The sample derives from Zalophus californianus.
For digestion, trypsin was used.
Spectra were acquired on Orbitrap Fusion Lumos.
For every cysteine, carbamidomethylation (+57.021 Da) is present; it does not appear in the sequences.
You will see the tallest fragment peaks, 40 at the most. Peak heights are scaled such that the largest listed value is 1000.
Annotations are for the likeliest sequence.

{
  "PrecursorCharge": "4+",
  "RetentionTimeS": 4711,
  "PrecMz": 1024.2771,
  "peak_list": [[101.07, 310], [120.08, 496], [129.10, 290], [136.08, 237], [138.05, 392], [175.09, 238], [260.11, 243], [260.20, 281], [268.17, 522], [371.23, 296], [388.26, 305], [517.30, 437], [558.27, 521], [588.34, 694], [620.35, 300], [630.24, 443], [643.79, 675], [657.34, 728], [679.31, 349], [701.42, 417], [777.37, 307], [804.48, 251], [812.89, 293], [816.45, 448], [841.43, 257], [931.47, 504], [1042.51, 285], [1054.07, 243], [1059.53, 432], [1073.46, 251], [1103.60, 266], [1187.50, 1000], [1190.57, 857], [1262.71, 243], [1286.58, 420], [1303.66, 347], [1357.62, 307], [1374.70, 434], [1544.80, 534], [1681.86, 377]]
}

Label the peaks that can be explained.
101.07 = imm Q | 120.08 = imm F | 129.10 = y1-H2O | 175.09 = a2 | 260.11 = int. MQ | 260.20 = y2 | 371.23 = y3-NH3 | 388.26 = y3 | 517.30 = y4 | 558.27 = b6 | 588.34 = y5 | 657.34 = b7 | 701.42 = y6 | 816.45 = y7 | 841.43 = y15^2+ | 931.47 = y8 | 1042.51 = y9-NH3 | 1054.07 = y19^2+ | 1059.53 = y9 | 1073.46 = b11 | 1103.60 = y20^2+ | 1187.50 = b12 | 1190.57 = y10 | 1286.58 = b13 | 1303.66 = y11 | 1357.62 = b14 | 1374.70 = y12 | 1544.80 = y14 | 1681.86 = y15

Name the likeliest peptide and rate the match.
AMQGGLVGDDENVALTAFVVIALQHGLAIMQDDIAEQLK
Probability correct: 0.99

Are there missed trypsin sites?
No site was missed.

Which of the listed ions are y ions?
y2, y3, y4, y5, y6, y7, y8, y9, y10, y11, y12, y14, y15, y19 and y20.

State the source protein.
Complement C4-B-like (LOC113927201, A0A6J2DQU4), residues 1125 to 1163.